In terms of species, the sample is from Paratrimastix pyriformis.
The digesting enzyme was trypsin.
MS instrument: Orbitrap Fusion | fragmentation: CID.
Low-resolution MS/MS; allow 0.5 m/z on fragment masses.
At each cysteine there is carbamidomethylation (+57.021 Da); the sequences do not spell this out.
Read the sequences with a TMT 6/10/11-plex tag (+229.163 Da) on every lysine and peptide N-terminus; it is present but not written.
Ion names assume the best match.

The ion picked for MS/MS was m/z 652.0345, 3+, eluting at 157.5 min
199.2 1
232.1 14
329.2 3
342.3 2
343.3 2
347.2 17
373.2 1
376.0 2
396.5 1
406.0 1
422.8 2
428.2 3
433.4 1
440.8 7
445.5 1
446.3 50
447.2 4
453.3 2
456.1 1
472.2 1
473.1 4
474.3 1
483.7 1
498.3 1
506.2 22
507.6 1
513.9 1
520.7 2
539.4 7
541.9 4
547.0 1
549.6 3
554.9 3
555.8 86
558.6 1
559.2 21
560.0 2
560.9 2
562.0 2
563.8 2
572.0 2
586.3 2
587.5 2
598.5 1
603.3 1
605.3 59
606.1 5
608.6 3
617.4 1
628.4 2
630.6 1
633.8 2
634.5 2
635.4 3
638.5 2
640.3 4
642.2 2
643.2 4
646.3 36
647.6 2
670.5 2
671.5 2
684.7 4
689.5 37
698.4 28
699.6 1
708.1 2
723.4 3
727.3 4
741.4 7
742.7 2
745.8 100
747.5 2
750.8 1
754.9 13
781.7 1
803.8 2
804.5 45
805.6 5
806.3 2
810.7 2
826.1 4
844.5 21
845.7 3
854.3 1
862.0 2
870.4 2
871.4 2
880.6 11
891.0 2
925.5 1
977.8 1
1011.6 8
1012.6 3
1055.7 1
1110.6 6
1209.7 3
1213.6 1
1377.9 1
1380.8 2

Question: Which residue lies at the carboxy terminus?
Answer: Arginine (R).

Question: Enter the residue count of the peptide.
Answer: Residues: 16.

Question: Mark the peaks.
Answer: [(232.1, "y2 +GR"), (347.2, "y3 +D"), (446.3, "y4 +V"), (559.2, "y5 +L"), (844.5, "y8 +VVS"), (539.4, "b3 +IPV"), (880.6, "b6 +PDE"), (1011.6, "b7 +M"), (506.2, "b7^2+"), (1110.6, "b8 +V"), (555.8, "b8^2+"), (1209.7, "b9 +V"), (605.3, "b9^2+"), (698.4, "b11^2+ +VS"), (754.9, "b12^2+ +L"), (804.5, "b13^2+ +V"), (329.2, "y3-H2O"), (428.2, "y4-H2O"), (628.4, "y6-H2O"), (689.5, "b11-H2O^2+"), (745.8, "b12-H2O^2+"), (447.2, "y4 iso1"), (845.7, "y8 iso1"), (1012.6, "b7 iso1")]

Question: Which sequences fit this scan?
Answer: IPVPDEMVVVSLVDGR
Estimated confidence: 0.99

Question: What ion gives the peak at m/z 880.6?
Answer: What appears at m/z 880.6 is b6, namely the first 6 residues (IPVPDE), charge 1+.